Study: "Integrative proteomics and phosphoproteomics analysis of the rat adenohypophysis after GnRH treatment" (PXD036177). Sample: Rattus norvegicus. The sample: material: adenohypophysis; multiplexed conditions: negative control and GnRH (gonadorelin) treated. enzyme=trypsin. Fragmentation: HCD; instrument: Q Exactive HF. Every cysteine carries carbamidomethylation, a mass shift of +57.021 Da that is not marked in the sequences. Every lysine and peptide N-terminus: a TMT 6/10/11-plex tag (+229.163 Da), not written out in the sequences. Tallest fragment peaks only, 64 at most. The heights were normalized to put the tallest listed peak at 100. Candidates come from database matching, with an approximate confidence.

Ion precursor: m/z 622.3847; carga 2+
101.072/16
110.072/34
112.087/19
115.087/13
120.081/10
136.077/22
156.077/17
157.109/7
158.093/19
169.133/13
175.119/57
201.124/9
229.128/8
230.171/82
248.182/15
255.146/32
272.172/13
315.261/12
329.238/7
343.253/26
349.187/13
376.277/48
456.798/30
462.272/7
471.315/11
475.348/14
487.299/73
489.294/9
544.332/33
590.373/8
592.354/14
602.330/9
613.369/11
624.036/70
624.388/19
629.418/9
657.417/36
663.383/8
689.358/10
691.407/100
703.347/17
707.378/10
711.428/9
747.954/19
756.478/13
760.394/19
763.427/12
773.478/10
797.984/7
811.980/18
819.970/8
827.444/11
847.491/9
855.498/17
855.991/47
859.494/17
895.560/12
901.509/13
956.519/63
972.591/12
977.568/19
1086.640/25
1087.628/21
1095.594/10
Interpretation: LQISTSLPR [high]
PTMs: only the fixed ones
Precursor error: +4.0 ppm
Intensity explained: 24%
Bond coverage: 4 of 8
Interpreted peaks: 230.171 tag ion, 175.119 y1+, 255.146 y2-NH3+, 343.253 b1+, 158.093 y1-NH3+, 112.087 imm R-NH3, 101.072 imm Q, 901.509 y8+, 272.172 y2+, 315.261 a1+, 972.591 b7+, 613.369 parent-H2O++, 471.315 b2+, 157.109 y1-H2O+